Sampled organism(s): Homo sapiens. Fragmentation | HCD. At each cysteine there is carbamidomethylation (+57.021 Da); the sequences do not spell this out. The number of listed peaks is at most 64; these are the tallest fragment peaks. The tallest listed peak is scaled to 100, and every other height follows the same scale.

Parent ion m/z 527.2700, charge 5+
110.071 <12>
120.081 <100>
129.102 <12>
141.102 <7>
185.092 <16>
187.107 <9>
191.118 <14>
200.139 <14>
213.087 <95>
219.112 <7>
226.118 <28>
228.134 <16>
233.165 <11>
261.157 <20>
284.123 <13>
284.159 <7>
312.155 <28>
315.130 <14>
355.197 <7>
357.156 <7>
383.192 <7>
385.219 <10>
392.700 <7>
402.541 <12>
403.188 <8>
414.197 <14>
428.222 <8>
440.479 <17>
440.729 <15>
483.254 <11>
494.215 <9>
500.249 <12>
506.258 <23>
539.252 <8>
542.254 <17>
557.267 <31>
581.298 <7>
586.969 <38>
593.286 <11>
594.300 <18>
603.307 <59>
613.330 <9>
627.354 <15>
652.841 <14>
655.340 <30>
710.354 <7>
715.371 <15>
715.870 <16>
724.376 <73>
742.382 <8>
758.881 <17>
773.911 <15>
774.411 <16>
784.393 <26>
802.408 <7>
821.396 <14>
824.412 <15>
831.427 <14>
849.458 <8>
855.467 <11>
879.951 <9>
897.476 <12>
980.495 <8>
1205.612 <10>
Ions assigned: 385.219 (y3), 500.249 (y4), 613.330 (y5), 849.458 (y7), 980.495 (y8), 1205.612 (y10), 603.307 (y10(2+)), 402.541 (y10(3+)), 652.841 (y11(2+)), 710.354 (y12(2+)), 758.881 (y13(2+)), 506.258 (y13(3+)), 129.102 (y1-18), 594.300 (y10-18(2+)), 284.123 (int(APD)), 312.155 (int(PDV)), 315.130 (int(GGAE)), 357.156 (int(PQM)), 383.192 (int(APDV)), 494.215 (int(PQMH)), 593.286 (int(PQMHV)), 110.071 (immonium H), 120.081 (immonium F)
Call: SRGGAEVQIFAPDVPQMHVIDHTK
Confidence in the match: 90%
PTMs: none
Elemental formula: C115H182N34O35S
Calculated mass: 2631.3228 Da
Precursor mass error: -3.5 ppm
Explained intensity: 37%
Bonds covered: 9 of 23